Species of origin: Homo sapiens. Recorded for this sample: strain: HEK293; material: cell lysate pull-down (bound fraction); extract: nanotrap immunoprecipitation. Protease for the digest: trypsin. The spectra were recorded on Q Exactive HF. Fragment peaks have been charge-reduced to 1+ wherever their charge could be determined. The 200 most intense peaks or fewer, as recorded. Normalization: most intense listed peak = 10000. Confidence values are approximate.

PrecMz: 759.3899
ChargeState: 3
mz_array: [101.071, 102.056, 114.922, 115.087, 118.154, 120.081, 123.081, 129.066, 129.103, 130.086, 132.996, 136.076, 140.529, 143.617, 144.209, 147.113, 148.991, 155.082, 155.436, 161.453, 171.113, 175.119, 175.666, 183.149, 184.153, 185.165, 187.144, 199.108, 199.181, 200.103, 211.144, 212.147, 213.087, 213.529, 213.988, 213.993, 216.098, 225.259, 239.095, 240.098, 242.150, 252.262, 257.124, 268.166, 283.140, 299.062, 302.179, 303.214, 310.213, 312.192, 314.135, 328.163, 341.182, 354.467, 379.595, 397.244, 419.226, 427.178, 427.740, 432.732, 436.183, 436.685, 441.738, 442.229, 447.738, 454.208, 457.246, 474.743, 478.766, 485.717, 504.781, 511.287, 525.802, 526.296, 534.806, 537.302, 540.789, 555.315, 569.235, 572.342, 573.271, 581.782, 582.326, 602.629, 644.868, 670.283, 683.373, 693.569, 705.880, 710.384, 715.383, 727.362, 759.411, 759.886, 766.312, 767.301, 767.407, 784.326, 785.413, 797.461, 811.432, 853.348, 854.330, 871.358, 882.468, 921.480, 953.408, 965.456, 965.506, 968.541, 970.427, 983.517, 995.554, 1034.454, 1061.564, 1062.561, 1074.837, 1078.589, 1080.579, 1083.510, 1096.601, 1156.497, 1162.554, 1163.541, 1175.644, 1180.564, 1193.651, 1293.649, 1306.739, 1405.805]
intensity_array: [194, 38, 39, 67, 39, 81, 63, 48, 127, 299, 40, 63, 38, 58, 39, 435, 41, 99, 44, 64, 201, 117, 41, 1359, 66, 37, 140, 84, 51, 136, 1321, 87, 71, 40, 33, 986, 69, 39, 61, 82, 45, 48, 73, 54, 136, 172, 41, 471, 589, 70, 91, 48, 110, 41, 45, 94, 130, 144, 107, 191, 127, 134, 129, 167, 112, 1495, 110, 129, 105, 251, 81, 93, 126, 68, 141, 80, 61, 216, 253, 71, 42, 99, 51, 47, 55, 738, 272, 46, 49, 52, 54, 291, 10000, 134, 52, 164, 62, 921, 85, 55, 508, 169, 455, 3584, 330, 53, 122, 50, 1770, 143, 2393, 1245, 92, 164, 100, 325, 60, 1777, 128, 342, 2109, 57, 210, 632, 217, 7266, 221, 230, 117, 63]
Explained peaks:
| m/z | ion |
|---|---|
| 101.071 | Imm-Q |
| 129.103 | y1-H2O |
| 130.086 | y1-NH3 |
| 147.113 | y1 |
| 171.113 | a2 |
| 183.149 | int. LP-CO |
| 184.153 | int. LP-CO M+1 |
| 199.108 | b2 |
| 200.103 | int. QA |
| 211.144 | int. LP |
| 212.147 | int. LP M+1 |
| 213.087 | int. PD |
| 216.098 | int. NT |
| 242.150 | int. LQ |
| 257.124 | int. QQ |
| 303.214 | y2 |
| 310.213 | int. PIV |
| 312.192 | int. TLP |
| 314.135 | b3 |
| 328.163 | int. QQA |
| 341.182 | int. PDK |
| 397.244 | int. PIVS |
| 427.178 | y7-H2O^2 |
| 432.732 | b8-H2O^2 |
| 436.183 | y7^2 |
| 436.685 | y7^2 M+1 |
| 441.738 | b8^2 |
| 442.229 | b4 |
| 454.208 | y3 |
| 485.717 | y8^2 |
| 511.287 | int. PIVSN |
| 537.302 | b5-H2O |
| 555.315 | b5 |
| 569.235 | y4 |
| 581.782 | y10-H2O^2 |
| 582.326 | int. PDKLQ |
| 644.868 | b12-H2O^2 |
| 670.283 | y5 |
| 683.373 | b6 |
| 710.384 | int. PDKLQQ |
| 766.312 | y6-H2O |
| 767.301 | y6-NH3 |
| 784.326 | y6 |
| 811.432 | b7 |
| 853.348 | y7-H2O |
| 854.330 | y7-NH3 |
| 871.358 | y7 |
| 882.468 | b8 |
| 953.408 | y8-NH3 |
| 965.506 | b9-H2O |
| 970.427 | y8 |
| 983.517 | b9 |
| 1078.589 | b10-H2O |
| 1083.510 | y9 |
| 1096.601 | b10 |
| 1162.554 | y10-H2O |
| 1163.541 | y10-NH3 |
| 1175.644 | b11-H2O |
| 1180.564 | y10 |
| 1193.651 | b11 |
| 1293.649 | y11 |
| 1306.739 | b12 |
| 1405.805 | b13 |
Suggested sequence: TPDKLQQATLPIVSNTDC(triox)RK [90%]
Modifications: trioxidation on C18
Formula: C94H162N28O35S
Monoisotopic mass: 2275.1478 Da
Precursor mass error: +0.0 ppm
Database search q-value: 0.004
Protein: Chymotrypsinogen B (P00767)
Taxon: Bos taurus
Neutral mass: 2275.148 Da
Order not shown by the fragments: T1-P2